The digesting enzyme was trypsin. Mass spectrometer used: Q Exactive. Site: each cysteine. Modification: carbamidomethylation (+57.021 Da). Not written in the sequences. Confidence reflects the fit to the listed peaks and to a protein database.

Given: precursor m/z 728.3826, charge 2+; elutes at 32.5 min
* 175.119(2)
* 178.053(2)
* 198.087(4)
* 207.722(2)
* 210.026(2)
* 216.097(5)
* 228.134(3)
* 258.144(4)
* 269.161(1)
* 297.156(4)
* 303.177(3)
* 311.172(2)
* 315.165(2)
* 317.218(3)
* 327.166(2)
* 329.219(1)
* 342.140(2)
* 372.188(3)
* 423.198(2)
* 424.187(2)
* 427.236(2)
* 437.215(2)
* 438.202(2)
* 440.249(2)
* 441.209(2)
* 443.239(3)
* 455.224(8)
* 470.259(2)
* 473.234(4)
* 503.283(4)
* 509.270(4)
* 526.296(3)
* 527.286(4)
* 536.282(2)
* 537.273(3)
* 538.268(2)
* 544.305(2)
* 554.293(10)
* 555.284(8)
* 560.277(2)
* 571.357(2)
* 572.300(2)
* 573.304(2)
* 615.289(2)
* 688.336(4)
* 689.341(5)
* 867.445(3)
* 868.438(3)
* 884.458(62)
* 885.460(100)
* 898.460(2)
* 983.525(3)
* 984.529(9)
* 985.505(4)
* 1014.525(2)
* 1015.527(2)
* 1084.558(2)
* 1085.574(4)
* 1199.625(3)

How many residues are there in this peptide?
15 residues in total.

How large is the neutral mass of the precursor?
Applying (m/z − 1.00728) × 2 yields 1454.751 Da.

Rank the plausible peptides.
1. SGINTVPVGQAEAGR - 98%

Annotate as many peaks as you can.
175.12 is y1 | 258.14 is b3 | 297.16 is int. NTV-H2O | 303.18 is y3 | 315.17 is int. NTV | 372.19 is b4 | 455.22 is b5-H2O | 473.23 is b5 | 544.31 is a6 | 554.29 is b6-H2O | 572.30 is b6 | 688.34 is y7 | 884.46 is y9 | 983.53 is y10

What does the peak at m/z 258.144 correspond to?
m/z 258.144 is due to b3, that is, the first 3 residues (SGI), charge 1+.